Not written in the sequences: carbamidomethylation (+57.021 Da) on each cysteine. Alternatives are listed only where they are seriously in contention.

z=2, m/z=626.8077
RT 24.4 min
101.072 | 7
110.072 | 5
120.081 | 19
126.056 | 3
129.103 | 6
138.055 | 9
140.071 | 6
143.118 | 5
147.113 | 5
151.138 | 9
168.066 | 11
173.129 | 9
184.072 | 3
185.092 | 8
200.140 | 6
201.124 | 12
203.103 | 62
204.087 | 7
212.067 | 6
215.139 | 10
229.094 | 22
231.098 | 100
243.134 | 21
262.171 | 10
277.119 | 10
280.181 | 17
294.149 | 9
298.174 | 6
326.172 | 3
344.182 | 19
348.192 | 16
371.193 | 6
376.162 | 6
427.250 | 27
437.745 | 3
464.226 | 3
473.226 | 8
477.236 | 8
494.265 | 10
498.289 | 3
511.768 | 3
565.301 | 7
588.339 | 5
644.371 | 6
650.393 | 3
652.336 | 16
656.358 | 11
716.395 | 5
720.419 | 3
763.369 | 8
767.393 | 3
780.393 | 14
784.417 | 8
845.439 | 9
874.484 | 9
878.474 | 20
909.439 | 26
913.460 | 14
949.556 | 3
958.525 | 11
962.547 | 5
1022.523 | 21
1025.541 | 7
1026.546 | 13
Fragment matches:
immonium Q	101.072
y1-H2O	129.103
y1	147.113
internal-TV-CO	173.129
internal-TV	201.124
a2	203.103
internal-EL-CO	215.139
b2	231.098
internal-EL	243.134
y2-NH3	277.119
y2	294.149
b3-H2O	326.172
b3	344.182
internal-LEQ	371.193
b4	473.226
y4-NH3	477.236
y4	494.265
y9^2	511.768
y5	565.301
y6-CH4SO	588.339
y6	652.336
y7-CH4SO	716.395
y7-NH3	763.369
y7	780.393
y8-CH4SO	845.439
y8	909.439
y9-CH4SO	958.525
y9	1022.523
What it could be:
1) TELEQSATVM(+15.99)K | 99%
Modified residues: oxidation on M10
Elemental formula: C51H89N13O21S
Monoisotopic mass: 1251.6017 Da
Intensity explained: 57%
Cleavages seen: 8 of 10
Protein match: High affinity nerve growth factor receptor (NTRK1, P04629)
Precursor neutral mass: 1251.601 Da
Order taken from the database: T1-E2, T8-V9

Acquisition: Taxonomy: Homo sapiens. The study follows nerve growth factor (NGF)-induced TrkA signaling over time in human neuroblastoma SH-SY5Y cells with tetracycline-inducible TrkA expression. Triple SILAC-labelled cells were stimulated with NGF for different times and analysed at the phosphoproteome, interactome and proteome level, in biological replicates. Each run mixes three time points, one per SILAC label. Experimental condition: strain: SH-SY5Y; material: cells; genotype: tetracycline-inducible TrkA expression, induced; treatment: NGF, unstimulated control (SILAC mix); method: Q Exactive, triple SILAC labelling; extract: TrkA interactome pull-down; silac time points: 0, 5, 10 min. Ion dissociation was performed by HCD.